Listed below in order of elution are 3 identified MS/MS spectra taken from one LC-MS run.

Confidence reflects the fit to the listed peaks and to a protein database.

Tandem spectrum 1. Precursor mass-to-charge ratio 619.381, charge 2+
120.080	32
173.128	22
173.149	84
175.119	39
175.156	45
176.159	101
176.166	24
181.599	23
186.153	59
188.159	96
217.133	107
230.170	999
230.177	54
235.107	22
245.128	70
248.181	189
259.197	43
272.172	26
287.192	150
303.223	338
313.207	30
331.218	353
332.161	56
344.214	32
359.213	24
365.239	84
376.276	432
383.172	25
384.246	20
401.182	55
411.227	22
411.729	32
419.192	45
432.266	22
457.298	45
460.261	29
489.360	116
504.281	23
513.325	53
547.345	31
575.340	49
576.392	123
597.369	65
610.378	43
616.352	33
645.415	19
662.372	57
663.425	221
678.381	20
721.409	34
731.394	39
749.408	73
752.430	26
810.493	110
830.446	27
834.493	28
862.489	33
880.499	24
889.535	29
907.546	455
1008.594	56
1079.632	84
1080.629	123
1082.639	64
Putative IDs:
* (tmt)-TPFSSIK(tmt), probability 95%
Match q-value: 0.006
Ion assignments:
120.080 Imm-F
217.133 int PF-CO
230.170 cleaved tag
235.107 int FS
245.128 int PF
303.223 a1
331.218 b1
332.161 int PFS
376.276 y1
419.192 int PFSS
489.360 y2
547.345 a3
575.340 b3
576.392 y3
610.378 p-H2O(2+)
645.415 y4-H2O
662.372 b4
663.425 y4
721.409 a5
731.394 b5-H2O
749.408 b5
810.493 y5
834.493 a6
862.489 b6
889.535 y6-H2O
907.546 y6

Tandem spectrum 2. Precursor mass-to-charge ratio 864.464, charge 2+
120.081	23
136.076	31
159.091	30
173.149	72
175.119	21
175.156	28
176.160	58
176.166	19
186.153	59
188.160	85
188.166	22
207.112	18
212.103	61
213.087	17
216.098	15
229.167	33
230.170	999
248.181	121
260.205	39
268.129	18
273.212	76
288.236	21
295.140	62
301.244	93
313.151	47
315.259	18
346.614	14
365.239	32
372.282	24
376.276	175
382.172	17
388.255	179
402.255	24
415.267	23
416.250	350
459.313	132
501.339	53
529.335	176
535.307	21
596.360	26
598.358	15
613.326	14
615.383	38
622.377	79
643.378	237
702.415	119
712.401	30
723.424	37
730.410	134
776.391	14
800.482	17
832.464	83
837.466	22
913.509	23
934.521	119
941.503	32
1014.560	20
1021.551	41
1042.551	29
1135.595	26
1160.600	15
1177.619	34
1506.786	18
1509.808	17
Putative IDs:
* (tmt)-WLNSPNTYM(ox)K(tmt), probability 85%
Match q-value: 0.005
Ion assignments:
136.076 Imm-Y
159.091 Imm-W
230.170 cleaved tag
295.140 int PNT-H2O
313.151 int PNT
376.276 y1
388.255 a1
416.250 b1
459.313 y2-CH4SO
501.339 a2
529.335 b2
615.383 a3
622.377 y3-CH4SO
643.378 b3
702.415 a4
712.401 b4-H2O
723.424 y4-CH4SO
730.410 b4
832.464 p-CH4SO(2+)
837.466 y5-CH4SO
913.509 a6
934.521 y6-CH4SO
941.503 b6
1014.560 a7
1021.551 y7-CH4SO
1042.551 b7
1135.595 y8-CH4SO

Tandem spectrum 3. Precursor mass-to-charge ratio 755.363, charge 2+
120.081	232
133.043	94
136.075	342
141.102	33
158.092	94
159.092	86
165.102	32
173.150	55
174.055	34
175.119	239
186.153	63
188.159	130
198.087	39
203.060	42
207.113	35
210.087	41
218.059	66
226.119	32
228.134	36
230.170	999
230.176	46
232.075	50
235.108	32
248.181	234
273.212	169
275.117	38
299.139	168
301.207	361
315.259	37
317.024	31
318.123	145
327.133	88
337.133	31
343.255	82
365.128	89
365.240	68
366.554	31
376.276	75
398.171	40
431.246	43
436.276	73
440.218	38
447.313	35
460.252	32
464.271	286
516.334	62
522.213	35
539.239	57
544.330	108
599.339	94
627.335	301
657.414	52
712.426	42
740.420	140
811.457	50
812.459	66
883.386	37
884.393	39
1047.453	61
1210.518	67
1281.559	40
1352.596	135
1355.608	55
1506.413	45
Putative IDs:
* (tmt)-AYYLAC(cam)GFC(cam)R, probability 90%
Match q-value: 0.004
Ion assignments:
120.081 Imm-F
133.043 Imm-C(cam)
136.075 Imm-Y
158.092 y1-NH3
175.119 y1
218.059 int C(cam)G
230.170 cleaved tag
232.075 int AC(cam)
273.212 a1
299.139 int YY-CO
301.207 b1
318.123 y2-NH3
327.133 int YY
365.128 int C(cam)GF
436.276 a2
440.218 int YYL
464.271 b2
522.213 y4-NH3
539.239 y4
599.339 a3
627.335 b3
712.426 a4
740.420 b4
811.457 b5
883.386 y7
884.393 y7 iso1

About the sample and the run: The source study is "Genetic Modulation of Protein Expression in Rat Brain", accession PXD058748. The specimen is from Rattus norvegicus. Conditions of this sample: material: whole brain. For digestion, trypsin was used. Instrument = Orbitrap Fusion; fragmentation = HCD.